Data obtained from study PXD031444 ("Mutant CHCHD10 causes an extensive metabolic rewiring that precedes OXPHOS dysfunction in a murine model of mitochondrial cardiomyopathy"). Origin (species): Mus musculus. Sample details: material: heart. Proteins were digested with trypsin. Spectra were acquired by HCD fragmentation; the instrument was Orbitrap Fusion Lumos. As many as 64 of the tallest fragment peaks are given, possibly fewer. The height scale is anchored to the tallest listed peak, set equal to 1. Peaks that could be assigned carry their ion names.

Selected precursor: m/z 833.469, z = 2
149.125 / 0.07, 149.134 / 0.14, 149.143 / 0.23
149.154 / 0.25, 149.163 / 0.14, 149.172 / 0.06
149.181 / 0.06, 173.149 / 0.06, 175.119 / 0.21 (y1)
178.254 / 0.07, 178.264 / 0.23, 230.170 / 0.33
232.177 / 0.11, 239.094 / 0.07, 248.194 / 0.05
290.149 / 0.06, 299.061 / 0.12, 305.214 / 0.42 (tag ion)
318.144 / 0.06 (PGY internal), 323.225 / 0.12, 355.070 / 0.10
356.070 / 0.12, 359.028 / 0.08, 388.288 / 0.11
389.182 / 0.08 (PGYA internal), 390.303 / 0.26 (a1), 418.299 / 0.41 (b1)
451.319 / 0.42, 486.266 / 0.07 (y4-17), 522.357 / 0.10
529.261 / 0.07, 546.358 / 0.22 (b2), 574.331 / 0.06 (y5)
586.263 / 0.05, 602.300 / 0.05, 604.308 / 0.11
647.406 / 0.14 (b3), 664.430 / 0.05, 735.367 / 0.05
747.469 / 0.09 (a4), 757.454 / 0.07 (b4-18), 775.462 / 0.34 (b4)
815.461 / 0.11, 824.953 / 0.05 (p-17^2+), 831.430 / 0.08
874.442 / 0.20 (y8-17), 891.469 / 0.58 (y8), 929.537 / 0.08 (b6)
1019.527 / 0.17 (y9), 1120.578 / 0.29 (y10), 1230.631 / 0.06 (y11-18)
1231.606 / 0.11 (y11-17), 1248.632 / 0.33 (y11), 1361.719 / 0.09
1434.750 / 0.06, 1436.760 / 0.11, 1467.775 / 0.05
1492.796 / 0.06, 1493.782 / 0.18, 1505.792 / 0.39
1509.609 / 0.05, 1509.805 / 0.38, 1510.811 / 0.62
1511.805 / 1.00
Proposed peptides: {"(tmtpro)-IQTQPGYANTLR": "very high, 99%"}
Molecular formula: C67[13C]7H121N19[15N]2O22; Calculated monoisotopic mass: 1664.9171 Da; Share of listed intensity explained: 39%; Species: Mus musculus; Neutral mass: 1664.923 Da